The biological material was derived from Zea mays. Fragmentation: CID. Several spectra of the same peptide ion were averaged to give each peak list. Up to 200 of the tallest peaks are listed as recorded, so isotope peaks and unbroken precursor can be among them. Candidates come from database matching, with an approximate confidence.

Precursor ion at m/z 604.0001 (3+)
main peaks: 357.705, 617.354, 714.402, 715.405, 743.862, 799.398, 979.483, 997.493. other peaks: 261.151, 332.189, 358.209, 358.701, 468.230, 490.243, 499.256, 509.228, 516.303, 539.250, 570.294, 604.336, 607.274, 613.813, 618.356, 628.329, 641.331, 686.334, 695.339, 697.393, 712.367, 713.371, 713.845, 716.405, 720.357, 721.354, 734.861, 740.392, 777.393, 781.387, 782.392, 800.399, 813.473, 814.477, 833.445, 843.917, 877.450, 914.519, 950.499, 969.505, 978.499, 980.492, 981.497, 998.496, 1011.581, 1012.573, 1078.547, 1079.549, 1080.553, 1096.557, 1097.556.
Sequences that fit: {"FLATHAASPTVPTLVER": "99%"}
Mods: none; Elemental formula: C82H132N22O24; Calculated mass: 1808.9785 Da; Protein match: D-amino-acid oxidase (DAO, C0PBF8); Position in protein: 24-40; Organism: Zea mays
Interpreted peaks: 261.151 -> b2 | 332.189 -> b3 | 357.705 -> y6++ | 358.209 -> y6++ M+1 | 490.243 -> b10-H2O++ | 499.256 -> b10++ | 516.303 -> y4 | 570.294 -> b5 | 617.354 -> y5 | 618.356 -> y5 M+1 | 641.331 -> b6 | 712.367 -> b7 | 713.371 -> b7 M+1 | 714.402 -> y6 | 715.405 -> y6 M+1 | 716.405 -> y6 M+2 | 781.387 -> b8-H2O | 782.392 -> b8-H2O M+1 | 799.398 -> b8 | 800.399 -> b8 M+1 | 813.473 -> y7 | 814.477 -> y7 M+1 | 914.519 -> y8 | 969.505 -> a10 | 979.483 -> b10-H2O | 980.492 -> b10-H2O M+1 | 981.497 -> b10-H2O M+2 | 997.493 -> b10 | 998.496 -> b10 M+1 | 1011.581 -> y9 | 1012.573 -> y9 M+1 | 1078.547 -> b11-H2O | 1096.557 -> b11 | 1097.556 -> b11 M+1